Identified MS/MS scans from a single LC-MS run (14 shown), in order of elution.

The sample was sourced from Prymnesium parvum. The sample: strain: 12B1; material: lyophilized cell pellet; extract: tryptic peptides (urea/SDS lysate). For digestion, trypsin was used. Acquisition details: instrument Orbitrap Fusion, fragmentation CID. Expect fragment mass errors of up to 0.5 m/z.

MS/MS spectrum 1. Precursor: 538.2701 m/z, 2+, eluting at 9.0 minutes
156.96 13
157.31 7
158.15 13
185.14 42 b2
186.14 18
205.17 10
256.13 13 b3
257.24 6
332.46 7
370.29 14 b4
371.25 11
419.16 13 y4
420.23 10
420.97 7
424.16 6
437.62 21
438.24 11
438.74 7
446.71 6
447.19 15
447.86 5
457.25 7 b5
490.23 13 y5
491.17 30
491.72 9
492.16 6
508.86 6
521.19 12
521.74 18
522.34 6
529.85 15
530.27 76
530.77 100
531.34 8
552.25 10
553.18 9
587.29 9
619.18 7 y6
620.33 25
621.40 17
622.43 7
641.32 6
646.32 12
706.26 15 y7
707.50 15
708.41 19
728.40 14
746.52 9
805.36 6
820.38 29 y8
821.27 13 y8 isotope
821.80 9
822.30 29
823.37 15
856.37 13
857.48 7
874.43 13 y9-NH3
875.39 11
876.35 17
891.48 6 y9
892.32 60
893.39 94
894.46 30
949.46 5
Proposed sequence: AIANSEASQGK
Probability: 0.99
Chemical formula: C43H74N14O18; Taxon: Prymnesium parvum

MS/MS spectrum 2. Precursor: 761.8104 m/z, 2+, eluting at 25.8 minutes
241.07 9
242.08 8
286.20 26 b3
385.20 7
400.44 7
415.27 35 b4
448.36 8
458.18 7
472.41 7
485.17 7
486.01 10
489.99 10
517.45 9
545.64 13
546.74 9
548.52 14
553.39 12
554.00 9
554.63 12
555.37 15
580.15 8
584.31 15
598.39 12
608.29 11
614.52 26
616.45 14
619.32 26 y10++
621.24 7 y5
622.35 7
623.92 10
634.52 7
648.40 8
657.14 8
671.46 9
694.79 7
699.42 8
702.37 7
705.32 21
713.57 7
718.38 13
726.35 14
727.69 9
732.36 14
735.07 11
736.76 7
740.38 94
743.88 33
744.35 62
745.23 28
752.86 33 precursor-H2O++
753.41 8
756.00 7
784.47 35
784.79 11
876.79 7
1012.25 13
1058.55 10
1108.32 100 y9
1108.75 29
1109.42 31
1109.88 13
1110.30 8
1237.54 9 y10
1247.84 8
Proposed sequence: GVEEPENM[+15.9949]TDEEK
Probability: 0.90
Chemical formula: C60H95N15O29S; Taxon: Prymnesium parvum

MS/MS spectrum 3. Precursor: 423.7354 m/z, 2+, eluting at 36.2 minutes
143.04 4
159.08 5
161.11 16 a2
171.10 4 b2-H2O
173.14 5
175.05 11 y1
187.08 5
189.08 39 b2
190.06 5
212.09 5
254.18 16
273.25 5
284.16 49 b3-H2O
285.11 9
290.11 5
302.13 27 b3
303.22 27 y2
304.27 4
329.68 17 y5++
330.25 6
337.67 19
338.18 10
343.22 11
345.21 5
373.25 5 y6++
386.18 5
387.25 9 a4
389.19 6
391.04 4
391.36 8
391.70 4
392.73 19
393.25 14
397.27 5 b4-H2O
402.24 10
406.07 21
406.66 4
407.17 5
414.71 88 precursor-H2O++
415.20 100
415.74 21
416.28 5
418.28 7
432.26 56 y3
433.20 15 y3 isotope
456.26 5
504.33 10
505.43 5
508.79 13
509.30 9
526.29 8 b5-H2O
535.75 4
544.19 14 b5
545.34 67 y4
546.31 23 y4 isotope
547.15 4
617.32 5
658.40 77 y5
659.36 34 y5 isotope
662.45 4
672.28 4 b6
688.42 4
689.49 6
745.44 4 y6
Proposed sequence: TSLLEQR
Probability: 0.99
Chemical formula: C35H63N11O13; Taxon: Prymnesium parvum

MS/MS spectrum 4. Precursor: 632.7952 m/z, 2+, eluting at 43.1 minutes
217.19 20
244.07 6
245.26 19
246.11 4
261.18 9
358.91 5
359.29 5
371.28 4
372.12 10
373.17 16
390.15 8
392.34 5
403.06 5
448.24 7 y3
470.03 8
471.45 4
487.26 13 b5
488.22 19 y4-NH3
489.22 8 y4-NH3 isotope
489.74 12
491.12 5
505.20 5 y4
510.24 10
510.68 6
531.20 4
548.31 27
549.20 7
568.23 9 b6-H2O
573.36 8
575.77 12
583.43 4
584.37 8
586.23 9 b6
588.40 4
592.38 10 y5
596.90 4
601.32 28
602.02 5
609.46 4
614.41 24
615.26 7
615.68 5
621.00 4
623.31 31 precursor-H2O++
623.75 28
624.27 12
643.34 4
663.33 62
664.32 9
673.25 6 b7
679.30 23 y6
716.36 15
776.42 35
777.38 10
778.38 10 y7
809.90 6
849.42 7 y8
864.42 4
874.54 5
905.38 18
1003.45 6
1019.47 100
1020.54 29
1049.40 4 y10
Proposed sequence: SQEAAVSSGSWR
Probability: 0.98
Chemical formula: C52H81N17O20; Taxon: Prymnesium parvum

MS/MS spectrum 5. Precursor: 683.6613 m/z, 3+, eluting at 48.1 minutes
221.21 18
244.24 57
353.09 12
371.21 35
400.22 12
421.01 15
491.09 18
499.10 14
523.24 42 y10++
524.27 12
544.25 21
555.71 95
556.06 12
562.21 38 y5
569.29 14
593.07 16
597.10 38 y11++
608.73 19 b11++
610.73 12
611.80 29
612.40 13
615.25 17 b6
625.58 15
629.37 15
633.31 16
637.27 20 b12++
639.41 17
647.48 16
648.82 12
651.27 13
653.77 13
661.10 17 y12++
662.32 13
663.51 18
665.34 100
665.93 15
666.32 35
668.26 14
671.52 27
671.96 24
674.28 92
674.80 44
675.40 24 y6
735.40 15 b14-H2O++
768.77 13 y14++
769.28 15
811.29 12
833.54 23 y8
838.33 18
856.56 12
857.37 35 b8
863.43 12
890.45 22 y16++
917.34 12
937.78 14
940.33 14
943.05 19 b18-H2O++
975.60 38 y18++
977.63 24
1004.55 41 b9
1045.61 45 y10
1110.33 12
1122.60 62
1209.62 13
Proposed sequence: VGLEDTNKM[+15.9949]PDGTLATNEK
Probability: 0.99
Chemical formula: C84H141N23O34S; Taxon: Prymnesium parvum

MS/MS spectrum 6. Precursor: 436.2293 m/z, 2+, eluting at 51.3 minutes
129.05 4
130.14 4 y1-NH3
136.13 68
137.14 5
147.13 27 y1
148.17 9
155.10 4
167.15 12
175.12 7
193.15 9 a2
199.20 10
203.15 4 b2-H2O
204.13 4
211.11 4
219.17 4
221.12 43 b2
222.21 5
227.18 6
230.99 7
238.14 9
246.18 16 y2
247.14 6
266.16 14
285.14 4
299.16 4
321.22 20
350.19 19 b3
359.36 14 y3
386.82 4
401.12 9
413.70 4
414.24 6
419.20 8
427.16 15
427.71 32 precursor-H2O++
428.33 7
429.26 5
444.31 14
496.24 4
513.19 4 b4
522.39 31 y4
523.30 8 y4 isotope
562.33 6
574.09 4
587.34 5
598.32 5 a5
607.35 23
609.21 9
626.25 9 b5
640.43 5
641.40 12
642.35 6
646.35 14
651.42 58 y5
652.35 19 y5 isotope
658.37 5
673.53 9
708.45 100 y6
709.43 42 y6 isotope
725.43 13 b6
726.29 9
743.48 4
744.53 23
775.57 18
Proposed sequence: YGEYLVK
Probability: 0.99
Chemical formula: C42H62N8O12; Taxon: Prymnesium parvum

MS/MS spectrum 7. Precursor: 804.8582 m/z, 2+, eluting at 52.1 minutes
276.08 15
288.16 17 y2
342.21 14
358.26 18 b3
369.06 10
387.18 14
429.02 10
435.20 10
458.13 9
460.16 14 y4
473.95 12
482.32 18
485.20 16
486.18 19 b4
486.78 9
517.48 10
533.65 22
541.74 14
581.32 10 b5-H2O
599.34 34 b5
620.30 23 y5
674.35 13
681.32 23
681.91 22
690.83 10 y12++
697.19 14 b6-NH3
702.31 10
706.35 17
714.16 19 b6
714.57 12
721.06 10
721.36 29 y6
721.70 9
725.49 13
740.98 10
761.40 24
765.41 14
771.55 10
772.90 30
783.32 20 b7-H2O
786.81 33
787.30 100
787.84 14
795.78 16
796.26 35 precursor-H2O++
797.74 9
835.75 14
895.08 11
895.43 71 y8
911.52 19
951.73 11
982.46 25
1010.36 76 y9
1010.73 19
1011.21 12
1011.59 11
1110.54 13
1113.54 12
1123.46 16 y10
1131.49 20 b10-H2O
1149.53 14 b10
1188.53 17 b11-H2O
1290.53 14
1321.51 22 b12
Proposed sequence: VEEQLDSSTC[+57.0215]GDLR
Probability: 0.99
Chemical formula: C63H105N19O28S; Taxon: Prymnesium parvum

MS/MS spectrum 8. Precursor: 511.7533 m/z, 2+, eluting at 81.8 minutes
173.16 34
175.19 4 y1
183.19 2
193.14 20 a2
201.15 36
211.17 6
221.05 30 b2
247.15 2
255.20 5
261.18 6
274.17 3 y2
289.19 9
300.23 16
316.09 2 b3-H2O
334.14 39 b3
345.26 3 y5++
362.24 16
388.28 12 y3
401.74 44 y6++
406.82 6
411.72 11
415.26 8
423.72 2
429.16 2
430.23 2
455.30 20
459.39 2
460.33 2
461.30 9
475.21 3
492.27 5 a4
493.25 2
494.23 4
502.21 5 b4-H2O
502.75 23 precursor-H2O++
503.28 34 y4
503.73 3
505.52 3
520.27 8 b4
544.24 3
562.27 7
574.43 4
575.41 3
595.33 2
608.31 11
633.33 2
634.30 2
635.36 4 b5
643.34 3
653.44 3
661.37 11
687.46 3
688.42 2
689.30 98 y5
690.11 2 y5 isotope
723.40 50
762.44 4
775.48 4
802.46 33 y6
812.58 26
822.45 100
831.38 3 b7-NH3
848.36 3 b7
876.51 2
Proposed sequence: GYLWDNVR
Probability: 0.99
Chemical formula: C47H67N13O13; Taxon: Prymnesium parvum

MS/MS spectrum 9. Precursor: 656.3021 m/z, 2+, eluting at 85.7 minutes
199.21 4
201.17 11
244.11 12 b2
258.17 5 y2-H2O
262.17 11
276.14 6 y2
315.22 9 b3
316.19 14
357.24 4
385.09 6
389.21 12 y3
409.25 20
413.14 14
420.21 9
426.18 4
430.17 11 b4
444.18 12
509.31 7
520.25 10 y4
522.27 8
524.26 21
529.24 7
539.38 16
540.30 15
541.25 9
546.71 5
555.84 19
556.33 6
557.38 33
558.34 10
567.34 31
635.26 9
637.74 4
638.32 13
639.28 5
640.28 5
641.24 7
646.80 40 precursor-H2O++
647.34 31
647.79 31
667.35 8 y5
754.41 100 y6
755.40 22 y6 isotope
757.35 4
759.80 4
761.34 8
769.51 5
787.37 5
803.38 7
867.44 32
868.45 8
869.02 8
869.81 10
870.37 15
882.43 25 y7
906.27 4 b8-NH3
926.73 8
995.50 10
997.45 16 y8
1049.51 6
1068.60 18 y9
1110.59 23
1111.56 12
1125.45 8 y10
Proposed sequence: WGADQSFMLEK
Probability: 0.99
Chemical formula: C59H86N14O18S; Taxon: Prymnesium parvum

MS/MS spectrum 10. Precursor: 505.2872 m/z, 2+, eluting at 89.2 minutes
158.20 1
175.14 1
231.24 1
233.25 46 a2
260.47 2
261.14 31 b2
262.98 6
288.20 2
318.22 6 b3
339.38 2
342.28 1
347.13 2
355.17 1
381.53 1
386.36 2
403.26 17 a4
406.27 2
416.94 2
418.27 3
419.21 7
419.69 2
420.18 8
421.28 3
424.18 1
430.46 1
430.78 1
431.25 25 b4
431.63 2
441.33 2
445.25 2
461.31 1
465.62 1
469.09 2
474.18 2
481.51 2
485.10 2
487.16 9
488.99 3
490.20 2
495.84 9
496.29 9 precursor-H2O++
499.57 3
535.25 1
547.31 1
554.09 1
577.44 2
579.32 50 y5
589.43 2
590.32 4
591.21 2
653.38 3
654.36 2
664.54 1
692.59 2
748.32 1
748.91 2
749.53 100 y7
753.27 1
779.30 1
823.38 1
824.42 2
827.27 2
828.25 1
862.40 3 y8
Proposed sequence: FIGIPTSFK
Probability: 0.90
Chemical formula: C50H76N10O12; Taxon: Prymnesium parvum

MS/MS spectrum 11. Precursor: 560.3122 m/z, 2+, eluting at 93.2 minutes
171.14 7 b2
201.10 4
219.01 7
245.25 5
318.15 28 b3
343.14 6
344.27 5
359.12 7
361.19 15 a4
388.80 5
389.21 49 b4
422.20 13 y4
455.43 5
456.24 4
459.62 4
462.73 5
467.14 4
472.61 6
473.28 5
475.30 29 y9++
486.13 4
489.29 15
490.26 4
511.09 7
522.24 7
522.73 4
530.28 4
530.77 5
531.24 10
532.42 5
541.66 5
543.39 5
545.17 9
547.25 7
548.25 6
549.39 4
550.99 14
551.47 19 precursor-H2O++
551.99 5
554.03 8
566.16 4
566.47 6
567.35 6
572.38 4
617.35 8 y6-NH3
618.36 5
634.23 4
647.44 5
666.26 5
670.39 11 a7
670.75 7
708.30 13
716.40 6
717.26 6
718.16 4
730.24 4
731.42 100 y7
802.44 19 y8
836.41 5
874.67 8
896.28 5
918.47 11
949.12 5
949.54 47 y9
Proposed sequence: GIFAPLVMGSK
Probability: 0.99
Chemical formula: C52H86N12O13S; Taxon: Prymnesium parvum

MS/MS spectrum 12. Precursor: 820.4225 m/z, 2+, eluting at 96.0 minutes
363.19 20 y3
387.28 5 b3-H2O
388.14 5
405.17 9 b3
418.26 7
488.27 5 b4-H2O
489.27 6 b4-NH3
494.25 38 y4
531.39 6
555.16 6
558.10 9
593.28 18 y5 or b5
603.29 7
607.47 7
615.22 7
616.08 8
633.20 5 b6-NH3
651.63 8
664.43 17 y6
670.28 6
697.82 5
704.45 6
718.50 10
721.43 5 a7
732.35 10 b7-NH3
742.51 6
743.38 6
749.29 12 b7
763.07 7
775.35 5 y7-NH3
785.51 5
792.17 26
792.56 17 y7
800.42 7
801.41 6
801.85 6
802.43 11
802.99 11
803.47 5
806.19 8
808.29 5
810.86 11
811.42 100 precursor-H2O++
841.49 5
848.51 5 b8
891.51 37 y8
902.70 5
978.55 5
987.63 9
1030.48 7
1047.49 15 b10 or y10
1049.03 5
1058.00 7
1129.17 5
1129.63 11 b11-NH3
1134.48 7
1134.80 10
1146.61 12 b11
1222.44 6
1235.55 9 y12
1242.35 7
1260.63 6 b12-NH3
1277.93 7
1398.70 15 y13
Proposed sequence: QLYTSGVVQAVMSTR
Probability: 0.99
Chemical formula: C70H118N20O23S; Taxon: Prymnesium parvum

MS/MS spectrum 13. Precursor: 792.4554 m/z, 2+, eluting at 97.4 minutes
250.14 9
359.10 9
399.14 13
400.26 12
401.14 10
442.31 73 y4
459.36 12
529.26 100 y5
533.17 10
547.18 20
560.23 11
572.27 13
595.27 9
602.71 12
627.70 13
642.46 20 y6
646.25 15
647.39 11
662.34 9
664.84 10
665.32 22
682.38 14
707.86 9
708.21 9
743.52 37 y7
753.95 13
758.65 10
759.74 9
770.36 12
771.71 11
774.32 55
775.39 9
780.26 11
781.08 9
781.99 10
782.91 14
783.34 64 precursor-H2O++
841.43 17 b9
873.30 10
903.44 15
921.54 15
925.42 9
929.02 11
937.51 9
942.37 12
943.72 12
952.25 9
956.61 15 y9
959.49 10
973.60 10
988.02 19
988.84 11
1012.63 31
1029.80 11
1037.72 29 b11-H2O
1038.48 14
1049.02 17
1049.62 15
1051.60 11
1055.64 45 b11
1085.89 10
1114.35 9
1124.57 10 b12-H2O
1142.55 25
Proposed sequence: GVSLSLANVTISPAVR
Probability: 0.90
Chemical formula: C69H122N20O22; Taxon: Prymnesium parvum

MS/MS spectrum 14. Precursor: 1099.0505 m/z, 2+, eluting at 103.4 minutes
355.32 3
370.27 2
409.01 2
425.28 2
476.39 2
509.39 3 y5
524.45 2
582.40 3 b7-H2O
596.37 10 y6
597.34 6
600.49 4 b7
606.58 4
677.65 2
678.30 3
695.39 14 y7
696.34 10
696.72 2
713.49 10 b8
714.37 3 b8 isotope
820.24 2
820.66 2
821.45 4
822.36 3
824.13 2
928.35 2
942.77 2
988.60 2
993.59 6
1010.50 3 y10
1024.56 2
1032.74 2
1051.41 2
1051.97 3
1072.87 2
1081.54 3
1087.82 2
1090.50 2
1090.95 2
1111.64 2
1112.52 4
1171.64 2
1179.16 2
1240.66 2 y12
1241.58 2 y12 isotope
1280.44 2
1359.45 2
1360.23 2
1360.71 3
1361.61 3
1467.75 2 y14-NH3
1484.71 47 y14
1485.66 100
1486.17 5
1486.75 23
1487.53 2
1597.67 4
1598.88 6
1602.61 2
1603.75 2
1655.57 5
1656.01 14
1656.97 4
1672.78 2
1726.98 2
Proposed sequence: LVTASAGLPFETGEEVSSFAGK
Probability: 0.90
Chemical formula: C98H153N23O34; Taxon: Prymnesium parvum